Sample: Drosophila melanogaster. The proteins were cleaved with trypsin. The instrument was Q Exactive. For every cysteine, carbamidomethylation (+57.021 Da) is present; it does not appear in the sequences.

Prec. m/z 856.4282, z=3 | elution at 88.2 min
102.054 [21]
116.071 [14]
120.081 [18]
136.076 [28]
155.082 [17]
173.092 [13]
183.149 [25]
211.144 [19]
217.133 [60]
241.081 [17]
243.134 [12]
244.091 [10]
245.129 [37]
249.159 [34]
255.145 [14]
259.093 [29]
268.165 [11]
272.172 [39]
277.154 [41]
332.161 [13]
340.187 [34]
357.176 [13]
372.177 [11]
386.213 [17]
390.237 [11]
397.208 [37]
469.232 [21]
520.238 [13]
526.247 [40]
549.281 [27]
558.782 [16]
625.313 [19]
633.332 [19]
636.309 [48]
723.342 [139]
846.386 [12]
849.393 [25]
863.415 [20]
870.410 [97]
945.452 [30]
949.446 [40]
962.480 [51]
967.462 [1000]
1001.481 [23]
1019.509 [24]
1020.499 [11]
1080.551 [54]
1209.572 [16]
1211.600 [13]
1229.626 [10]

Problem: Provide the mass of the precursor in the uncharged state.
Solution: Neutral mass: 2566.263 Da; formula: (m/z − 1.00728) × 3.

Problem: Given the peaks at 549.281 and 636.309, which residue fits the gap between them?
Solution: Between the peaks lies a gap of 87.028, matching serine (S), for which the residue mass is 87.032.

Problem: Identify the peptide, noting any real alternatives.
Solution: IYLNETEVGPLEELPFSSYNPR
Estimated confidence: 0.99

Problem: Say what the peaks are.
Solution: imm E at 102.05 | imm F at 120.08 | imm Y at 136.08 | GP internal at 155.08 | PL-CO internal at 183.15 | PL internal at 211.14 | PF-CO internal at 217.13 | EE-H2O internal at 241.08 | LE internal at 243.13 | NE internal at 244.09 | PF internal at 245.13 | a2 at 249.16 | y2-NH3 at 255.15 | EE internal at 259.09 | GPL internal at 268.17 | y2 at 272.17 | b2 at 277.15 | PFS internal at 332.16 | PLE internal at 340.19 | LNE internal at 357.18 | LEE internal at 372.18 | y3 at 386.21 | b3 at 390.24 | GPLE internal at 397.21 | PLEE internal at 469.23 | YLNE internal at 520.24 | y4 at 549.28 | b5 at 633.33 | y5 at 636.31 | y6 at 723.34 | b7-NH3 at 846.39 | b7 at 863.42 | y7 at 870.41 | b8-NH3 at 945.45 | y8-H2O at 949.45 | b8 at 962.48 | y8 at 967.46 | b9-H2O at 1001.48 | b9 at 1019.51 | y9 at 1080.55 | y10 at 1209.57 | b11 at 1229.63

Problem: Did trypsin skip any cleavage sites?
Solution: Zero missed sites.

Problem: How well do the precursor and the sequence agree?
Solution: +1.4 ppm, based on a calculated m/z of 856.4270.

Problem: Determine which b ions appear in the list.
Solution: b2, b3, b5, b7, b8, b9 and b11.

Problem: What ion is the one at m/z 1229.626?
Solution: m/z 1229.626 corresponds to b11, i.e. the first 11 residues (IYLNETEVGPL), charge 1+.